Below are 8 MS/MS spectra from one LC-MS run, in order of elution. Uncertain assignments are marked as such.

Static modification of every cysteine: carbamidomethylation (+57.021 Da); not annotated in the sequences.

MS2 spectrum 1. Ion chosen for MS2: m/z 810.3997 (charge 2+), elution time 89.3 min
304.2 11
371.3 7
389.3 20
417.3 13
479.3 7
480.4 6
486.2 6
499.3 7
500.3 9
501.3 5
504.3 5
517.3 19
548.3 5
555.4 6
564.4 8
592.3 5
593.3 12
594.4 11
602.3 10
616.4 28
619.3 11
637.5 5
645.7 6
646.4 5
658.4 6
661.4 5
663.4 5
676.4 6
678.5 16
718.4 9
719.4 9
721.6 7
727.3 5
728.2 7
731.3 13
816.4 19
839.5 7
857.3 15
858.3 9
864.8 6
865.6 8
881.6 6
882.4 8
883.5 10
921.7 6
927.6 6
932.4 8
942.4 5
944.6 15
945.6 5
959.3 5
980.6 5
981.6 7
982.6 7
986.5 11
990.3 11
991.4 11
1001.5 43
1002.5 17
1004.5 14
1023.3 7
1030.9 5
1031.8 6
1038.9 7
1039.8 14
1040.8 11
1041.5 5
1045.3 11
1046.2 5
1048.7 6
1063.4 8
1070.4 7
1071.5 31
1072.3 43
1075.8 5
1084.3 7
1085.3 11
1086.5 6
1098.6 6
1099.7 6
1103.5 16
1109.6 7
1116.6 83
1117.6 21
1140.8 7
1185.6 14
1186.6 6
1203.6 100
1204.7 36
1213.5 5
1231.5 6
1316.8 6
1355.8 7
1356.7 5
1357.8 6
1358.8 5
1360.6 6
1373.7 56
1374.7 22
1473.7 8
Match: VM(ox)GLSN(deam)GQAEVQELK (high)
Error: -1.5 ppm; Bonds covered: 12 of 14
Peak identities: y3 at 389.3 | y4 at 517.3 | y5 at 616.4 | y7 at 816.4 | y8 at 944.6 | y9 at 1001.5 | y10 at 1116.6 | y11 at 1203.6 | y12 at 1316.8 | y13 at 1373.7 | b3 at 304.2 | b4 at 417.3 | b5 at 504.3 | b6 at 619.3 | b7 at 676.4 | b10 at 1004.5 | b11 at 1103.5 | b12 at 1231.5 | b13 at 1360.6 | b14 at 1473.7 | y3-H2O at 371.3 | y4-H2O at 499.3 | y4-NH3 at 500.3 | y10-H2O at 1098.6 | y11-H2O at 1185.6 | y11-H2O^2 at 593.3 | y13-H2O at 1355.8 | y13-H2O^2 at 678.5 | b5-H2O at 486.2 | b6-NH3 at 602.3 | b7-H2O at 658.4 | b9-H2O at 857.3 | b10-H2O at 986.5 | b12-H2O at 1213.5 | b9-H2O isotope at 858.3 | y8 isotope at 945.6 | y9 isotope at 1002.5 | y10 isotope at 1117.6 | y11 isotope at 1204.7 | y13 isotope at 1374.7

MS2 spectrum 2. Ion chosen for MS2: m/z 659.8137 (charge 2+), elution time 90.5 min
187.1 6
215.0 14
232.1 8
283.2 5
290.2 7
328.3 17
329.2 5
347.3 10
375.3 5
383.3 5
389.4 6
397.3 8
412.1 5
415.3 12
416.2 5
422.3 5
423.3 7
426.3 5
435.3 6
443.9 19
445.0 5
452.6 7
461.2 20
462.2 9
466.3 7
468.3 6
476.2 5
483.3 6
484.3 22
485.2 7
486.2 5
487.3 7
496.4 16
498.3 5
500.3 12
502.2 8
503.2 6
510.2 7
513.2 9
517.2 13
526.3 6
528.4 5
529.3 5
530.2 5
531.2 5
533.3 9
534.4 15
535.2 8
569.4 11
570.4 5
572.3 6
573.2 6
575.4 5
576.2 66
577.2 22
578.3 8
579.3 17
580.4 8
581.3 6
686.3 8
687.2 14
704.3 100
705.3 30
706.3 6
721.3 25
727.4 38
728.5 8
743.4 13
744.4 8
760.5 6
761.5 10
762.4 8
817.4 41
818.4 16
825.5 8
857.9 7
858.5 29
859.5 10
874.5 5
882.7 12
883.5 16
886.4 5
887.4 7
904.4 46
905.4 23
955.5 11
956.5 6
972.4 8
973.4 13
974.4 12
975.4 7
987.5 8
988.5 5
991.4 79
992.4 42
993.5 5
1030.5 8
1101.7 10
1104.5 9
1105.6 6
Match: DVISSLQDNN(deam)GR (medium); DVISSLQDN(deam)NGR (very low)
Peak identities for the first candidate: y2 at 232.1 | y3 at 347.3 | y4 at 461.2 | y5 at 576.2 | y6 at 704.3 | y7 at 817.4 | y8 at 904.4 | y9 at 991.4 | y9^2 at 496.4 | y10 at 1104.5 | b2 at 215.0 | b3 at 328.3 | b4 at 415.3 | b5 at 502.2 | b7 at 743.4 | b8 at 858.5 | b9 at 972.4 | y6-H2O at 686.3 | y6-NH3 at 687.2 | y8-H2O at 886.4 | y8-NH3 at 887.4 | y9-H2O at 973.4 | b4-H2O at 397.3 | b5-H2O at 484.3 | b9-NH3 at 955.5 | a2 at 187.1 | y5 isotope at 577.2 | y6 isotope at 705.3 | b7 isotope at 744.4 | y7 isotope at 818.4 | b8 isotope at 859.5 | y8 isotope at 905.4 | b9-NH3 isotope at 956.5 | y9 isotope at 992.4 | y10 isotope at 1105.6

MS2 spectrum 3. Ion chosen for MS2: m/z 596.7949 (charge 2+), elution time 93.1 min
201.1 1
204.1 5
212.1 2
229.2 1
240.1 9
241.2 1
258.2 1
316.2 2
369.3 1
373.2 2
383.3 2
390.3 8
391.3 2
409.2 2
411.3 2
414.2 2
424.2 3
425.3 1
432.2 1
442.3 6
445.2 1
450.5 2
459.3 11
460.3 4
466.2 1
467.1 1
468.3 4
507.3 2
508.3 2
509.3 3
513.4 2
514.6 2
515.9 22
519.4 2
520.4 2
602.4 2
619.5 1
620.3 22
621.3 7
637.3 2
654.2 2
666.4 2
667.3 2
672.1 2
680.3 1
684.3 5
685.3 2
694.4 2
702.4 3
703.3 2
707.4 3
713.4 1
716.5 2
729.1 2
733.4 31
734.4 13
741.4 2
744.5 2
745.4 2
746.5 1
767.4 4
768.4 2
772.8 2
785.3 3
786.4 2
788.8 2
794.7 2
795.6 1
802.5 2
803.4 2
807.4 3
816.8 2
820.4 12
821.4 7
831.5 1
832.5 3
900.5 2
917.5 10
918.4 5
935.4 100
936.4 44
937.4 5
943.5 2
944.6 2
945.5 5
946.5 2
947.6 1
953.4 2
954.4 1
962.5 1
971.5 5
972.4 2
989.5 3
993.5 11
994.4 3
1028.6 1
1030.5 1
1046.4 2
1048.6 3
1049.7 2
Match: GSIN(deam)SLETWGK (high)
Error: -1.6 ppm; Bonds covered: 8 of 10
Peak identities: y2 at 204.1 | y3 at 390.3 | y5 at 620.3 | y6 at 733.4 | y7 at 820.4 | y8 at 935.4 | y8^2 at 468.3 | y9 at 1048.6 | b7 at 702.4 | b9 at 989.5 | y8-H2O at 917.5 | y8-H2O^2 at 459.3 | y9-H2O^2 at 515.9 | b3-H2O at 240.1 | b5-H2O at 442.3 | b7-H2O at 684.3 | b8-H2O at 785.3 | b9-H2O at 971.5 | y3 isotope at 391.3 | y5 isotope at 621.3 | y6 isotope at 734.4 | y7 isotope at 821.4 | y8 isotope at 936.4 | y9 isotope at 1049.7

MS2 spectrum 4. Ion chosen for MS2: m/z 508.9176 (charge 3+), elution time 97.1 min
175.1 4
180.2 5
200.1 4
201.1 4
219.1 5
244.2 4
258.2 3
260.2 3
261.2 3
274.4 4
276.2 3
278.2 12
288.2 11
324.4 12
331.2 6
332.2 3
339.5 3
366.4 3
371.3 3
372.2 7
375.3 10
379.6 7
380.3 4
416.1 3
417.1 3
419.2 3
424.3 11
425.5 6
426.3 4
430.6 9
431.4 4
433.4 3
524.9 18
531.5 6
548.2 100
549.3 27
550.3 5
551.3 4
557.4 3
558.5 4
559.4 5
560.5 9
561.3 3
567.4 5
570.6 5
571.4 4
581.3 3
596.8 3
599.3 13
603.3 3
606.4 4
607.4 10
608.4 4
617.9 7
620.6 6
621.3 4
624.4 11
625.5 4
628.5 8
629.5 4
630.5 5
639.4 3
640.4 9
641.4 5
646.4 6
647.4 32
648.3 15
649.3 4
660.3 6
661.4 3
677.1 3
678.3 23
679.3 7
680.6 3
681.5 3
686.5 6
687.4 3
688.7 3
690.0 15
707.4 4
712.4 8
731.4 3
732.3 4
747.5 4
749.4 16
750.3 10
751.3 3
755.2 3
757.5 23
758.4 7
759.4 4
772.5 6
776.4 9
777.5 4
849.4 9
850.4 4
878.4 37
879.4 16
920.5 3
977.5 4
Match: KTN(deam)DFAAEVAAQMK (fairly high)
Error: +1.3 ppm; Bonds covered: 8 of 13
Peak identities: y2 at 278.2 | y5 at 548.2 | y6 at 647.4 | y6^2 at 324.4 | y7 at 776.4 | y8^2 at 424.3 | b5 at 607.4 | b6 at 678.3 | b7 at 749.4 | b7^2 at 375.3 | b8 at 878.4 | b9 at 977.5 | b10^2 at 524.9 | b11^2 at 560.5 | b12^2 at 624.4 | b6-H2O at 660.3 | b8-H2O^2 at 430.6 | b13^2 or y13-H2O^2 at 690.0 | y5 isotope at 549.3 | b5 isotope at 608.4 | b6 isotope at 679.3 | b7 isotope at 750.3 | y7 isotope at 777.5 | b8 isotope at 879.4

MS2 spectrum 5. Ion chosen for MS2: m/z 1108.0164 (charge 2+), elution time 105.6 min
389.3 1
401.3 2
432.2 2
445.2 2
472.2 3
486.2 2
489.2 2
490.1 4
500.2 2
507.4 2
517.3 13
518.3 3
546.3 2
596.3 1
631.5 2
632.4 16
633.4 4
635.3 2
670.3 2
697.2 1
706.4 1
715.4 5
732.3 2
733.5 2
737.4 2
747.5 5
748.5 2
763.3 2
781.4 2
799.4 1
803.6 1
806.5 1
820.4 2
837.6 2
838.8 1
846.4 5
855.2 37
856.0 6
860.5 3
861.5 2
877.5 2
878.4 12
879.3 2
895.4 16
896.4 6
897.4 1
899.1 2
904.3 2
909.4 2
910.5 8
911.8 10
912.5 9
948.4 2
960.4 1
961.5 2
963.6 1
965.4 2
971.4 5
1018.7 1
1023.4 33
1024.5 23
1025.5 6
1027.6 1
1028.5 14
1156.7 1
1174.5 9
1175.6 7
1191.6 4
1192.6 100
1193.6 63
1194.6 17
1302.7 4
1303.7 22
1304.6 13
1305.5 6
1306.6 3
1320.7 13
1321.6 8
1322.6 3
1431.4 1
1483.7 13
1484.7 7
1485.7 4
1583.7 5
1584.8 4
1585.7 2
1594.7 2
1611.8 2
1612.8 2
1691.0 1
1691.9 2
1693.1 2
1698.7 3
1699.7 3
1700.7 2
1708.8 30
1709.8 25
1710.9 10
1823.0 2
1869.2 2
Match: GYTANPQYQPANYDN(deam)GLSLK (fairly high)
Error: -2.1 ppm; Bonds covered: 11 of 19
Peak identities: y5 at 517.3 | y6 at 632.4 | y7 at 747.5 | y8 at 910.5 | y9 at 1024.5 | y11 at 1192.6 | y12 at 1320.7 | y13 at 1483.7 | y14 at 1611.8 | y15 at 1708.8 | y15^2 at 855.2 | y16^2 at 911.8 | b7 at 732.3 | b8 at 895.4 | b9 at 1023.4 | b11 at 1191.6 | b14 at 1583.7 | b15 at 1698.7 | y12-H2O at 1302.7 | y12-NH3 at 1303.7 | b5-H2O at 489.2 | b5-NH3 at 490.1 | b7-NH3 at 715.4 | b8-H2O at 877.5 | b8-NH3 at 878.4 | b11-NH3 or y11-H2O at 1174.5 | y5 isotope at 518.3 | y6 isotope at 633.4 | y7 isotope at 748.5 | b8-NH3 isotope at 879.3 | b8 isotope at 896.4 | y9 isotope at 1025.5 | y11 isotope at 1193.6 | y12-NH3 isotope at 1304.6 | y12 isotope at 1321.6 | y13 isotope at 1484.7 | b14 isotope at 1584.8 | y14 isotope at 1612.8 | b15 isotope at 1699.7 | y15 isotope at 1709.8

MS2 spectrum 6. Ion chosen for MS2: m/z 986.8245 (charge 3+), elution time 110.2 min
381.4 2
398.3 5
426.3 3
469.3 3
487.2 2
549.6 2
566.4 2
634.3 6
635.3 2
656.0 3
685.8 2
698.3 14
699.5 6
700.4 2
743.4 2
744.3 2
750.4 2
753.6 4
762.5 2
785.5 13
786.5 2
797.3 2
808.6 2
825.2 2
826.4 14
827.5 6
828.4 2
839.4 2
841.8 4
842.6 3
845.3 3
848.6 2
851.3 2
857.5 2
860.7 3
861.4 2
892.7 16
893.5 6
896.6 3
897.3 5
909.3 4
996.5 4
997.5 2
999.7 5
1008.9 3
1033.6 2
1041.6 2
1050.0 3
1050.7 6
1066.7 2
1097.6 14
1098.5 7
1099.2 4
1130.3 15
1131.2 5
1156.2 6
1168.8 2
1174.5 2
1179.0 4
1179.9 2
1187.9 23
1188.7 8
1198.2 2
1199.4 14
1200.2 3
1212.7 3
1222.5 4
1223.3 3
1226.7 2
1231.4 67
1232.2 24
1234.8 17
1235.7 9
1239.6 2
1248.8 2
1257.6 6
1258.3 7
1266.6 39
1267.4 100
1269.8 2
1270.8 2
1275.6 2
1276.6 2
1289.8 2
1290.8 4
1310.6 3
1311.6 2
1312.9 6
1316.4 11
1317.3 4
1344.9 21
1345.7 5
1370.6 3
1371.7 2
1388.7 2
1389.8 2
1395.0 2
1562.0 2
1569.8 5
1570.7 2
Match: LGVGVASDCTTLTISGDNVTAVKPM(ox)YSGK picked at isotope +1 (fairly high)
Bonds covered: 15 of 28
Peak identities: y6 at 698.3 | y7 at 826.4 | y9 at 996.5 | y10 at 1097.6 | y12 at 1310.6 | y15 at 1569.8 | y15^2 at 785.5 | y17^2 at 892.7 | y19^2 at 999.7 | y21^2 at 1130.3 | y22^2 at 1187.9 | y23^2 at 1231.4 | y24^2 at 1266.6 | y25^2 at 1316.4 | y26^2 at 1344.9 | b5 at 426.3 | b12 at 1174.5 | b13 at 1275.6 | b14 at 1388.7 | b22^2 at 1066.7 | b7-H2O at 566.4 | y7 isotope at 827.5 | y9 isotope at 997.5 | y10 isotope at 1098.5 | y12 isotope at 1311.6 | y15 isotope at 1570.7

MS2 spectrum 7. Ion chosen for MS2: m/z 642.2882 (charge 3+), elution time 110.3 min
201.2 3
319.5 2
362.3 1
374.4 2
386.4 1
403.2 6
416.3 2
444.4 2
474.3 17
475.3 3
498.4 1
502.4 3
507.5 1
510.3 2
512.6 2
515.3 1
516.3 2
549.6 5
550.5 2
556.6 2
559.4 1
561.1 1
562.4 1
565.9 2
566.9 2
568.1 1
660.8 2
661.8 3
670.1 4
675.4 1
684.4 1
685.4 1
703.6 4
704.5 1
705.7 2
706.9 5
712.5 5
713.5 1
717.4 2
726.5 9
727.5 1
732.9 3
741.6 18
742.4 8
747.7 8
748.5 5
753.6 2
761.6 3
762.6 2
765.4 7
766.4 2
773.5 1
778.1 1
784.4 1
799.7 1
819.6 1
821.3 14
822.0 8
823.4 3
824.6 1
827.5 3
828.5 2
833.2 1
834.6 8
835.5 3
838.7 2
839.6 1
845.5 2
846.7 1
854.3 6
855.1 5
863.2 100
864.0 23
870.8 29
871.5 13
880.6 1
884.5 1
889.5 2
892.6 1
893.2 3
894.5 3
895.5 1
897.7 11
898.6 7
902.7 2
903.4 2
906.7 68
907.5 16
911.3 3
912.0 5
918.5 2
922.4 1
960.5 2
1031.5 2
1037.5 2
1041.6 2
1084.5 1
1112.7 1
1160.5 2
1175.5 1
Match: not identified

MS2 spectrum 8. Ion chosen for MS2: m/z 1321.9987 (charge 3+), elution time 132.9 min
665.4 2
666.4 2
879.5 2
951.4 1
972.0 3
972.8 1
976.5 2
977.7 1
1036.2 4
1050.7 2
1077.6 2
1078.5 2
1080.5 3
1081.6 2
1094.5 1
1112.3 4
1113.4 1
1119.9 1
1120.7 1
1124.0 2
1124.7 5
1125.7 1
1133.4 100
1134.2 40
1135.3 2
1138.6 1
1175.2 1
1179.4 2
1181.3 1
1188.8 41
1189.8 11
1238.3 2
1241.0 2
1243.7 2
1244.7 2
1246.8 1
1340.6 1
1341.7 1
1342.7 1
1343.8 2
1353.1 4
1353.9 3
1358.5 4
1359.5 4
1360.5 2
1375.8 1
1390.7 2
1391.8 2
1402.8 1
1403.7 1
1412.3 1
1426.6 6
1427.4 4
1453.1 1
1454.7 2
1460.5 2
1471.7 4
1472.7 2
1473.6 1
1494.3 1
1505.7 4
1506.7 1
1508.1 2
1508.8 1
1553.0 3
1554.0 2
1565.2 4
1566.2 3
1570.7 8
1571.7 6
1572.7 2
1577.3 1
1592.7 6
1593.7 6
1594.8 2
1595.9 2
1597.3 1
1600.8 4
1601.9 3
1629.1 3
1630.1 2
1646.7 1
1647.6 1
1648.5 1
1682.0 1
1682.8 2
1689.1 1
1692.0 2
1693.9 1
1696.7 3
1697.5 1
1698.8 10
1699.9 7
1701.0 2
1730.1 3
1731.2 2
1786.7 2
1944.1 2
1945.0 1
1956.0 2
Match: DFLESDQNYFVIVQPPKPGGMPTLPDVTENTLTATK picked at isotope +1 (low); DFLESDQNYFVIVQ(deam)PPKPGGMPTLPDVTENTLTATK (very low); DFLESDQNYFVIVQPPKPGGMPTLPDVTEN(deam)TLTATK (very low); DFLESDQN(deam)YFVIVQPPKPGGMPTLPDVTENTLTATK (very low)
Peak identities for the first candidate: y15 at 1600.8 | y19^2 at 972.0 | y20^2 at 1036.2 | y22^2 at 1133.4 | y32^2 at 1730.1 | b9 at 1112.3 | b11 at 1358.5 | b12 at 1471.7 | b13 at 1570.7 | b14 at 1698.8 | b9 isotope at 1113.4 | b11 isotope at 1359.5 | b12 isotope at 1472.7 | b13 isotope at 1571.7 | y15 isotope at 1601.9 | b14 isotope at 1699.9

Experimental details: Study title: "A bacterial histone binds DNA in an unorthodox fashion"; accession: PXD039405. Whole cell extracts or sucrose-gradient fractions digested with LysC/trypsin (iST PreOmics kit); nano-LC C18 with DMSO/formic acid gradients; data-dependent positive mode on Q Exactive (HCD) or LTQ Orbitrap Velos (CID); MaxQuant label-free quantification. Digestion enzyme: trypsin. Fragmentation method: CID. Expect fragment mass errors of up to 0.5 m/z.